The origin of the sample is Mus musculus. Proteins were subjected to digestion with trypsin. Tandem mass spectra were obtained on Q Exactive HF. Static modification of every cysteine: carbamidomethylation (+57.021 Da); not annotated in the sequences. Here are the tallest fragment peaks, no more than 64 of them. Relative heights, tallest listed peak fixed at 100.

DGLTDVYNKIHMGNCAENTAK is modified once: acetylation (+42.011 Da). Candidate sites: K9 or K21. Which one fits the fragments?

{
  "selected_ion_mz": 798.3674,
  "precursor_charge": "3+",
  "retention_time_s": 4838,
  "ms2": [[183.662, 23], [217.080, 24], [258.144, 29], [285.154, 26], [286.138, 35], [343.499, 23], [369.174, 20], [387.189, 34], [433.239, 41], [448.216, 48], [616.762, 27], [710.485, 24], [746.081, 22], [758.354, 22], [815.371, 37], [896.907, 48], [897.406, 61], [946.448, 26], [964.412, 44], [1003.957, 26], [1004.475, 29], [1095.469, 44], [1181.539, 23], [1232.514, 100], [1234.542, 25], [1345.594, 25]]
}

The evidence from y_9 at 964.412, y_10 at 1095.469 and y_11 at 1232.514 fits K9 and not K21. DGLTDVYNK(ac)IHMGNCAENTAK, with K9 as the site.

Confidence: high
Fragment matches: 217.080 -> int TD; 258.144 -> a_3; 285.154 -> int NK(ac); 286.138 -> b_3; 369.174 -> b_4-H2O; 387.189 -> b_4; 433.239 -> y_4; 448.216 -> int YNK(ac); 616.762 -> y_11 2+; 758.354 -> y_13 2+; 815.371 -> y_14 2+; 896.907 -> y_15 2+; 897.406 -> y_15 2+ isotope; 946.448 -> y_16 2+; 964.412 -> y_9; 1003.957 -> y_17 2+; 1095.469 -> y_10; 1232.514 -> y_11; 1345.594 -> y_12